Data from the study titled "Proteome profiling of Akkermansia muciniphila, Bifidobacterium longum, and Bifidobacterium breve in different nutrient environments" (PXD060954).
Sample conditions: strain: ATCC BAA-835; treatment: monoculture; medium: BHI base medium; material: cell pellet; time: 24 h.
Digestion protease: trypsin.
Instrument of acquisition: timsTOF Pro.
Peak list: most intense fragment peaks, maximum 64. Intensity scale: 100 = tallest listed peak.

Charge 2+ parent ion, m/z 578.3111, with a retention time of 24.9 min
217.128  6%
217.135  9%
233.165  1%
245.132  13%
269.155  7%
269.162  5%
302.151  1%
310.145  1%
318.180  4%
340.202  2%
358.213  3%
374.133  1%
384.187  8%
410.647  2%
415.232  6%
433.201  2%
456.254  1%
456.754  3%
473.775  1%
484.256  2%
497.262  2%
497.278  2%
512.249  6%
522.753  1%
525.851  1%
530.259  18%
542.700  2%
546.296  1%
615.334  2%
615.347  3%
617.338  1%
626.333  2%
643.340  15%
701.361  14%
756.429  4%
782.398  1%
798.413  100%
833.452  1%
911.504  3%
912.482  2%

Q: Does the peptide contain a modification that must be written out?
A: No, none to report.

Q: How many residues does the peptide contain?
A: Length: 10 residues.

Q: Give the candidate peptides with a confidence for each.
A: MLLPGFIDIH (confidence 99%)

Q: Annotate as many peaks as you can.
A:
217.135 a2
245.132 b2
269.162 y2
302.151 int PGF
318.180 int GFI
340.202 b3-H2O
358.213 b3
384.187 y3
415.232 int LPGF
456.254 y8^2+
497.278 y4
530.259 int PGFID
626.333 y5-H2O
701.361 y6
798.413 y7
911.504 y8

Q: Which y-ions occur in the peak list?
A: y2, y3, y4, y6, y7 and y8.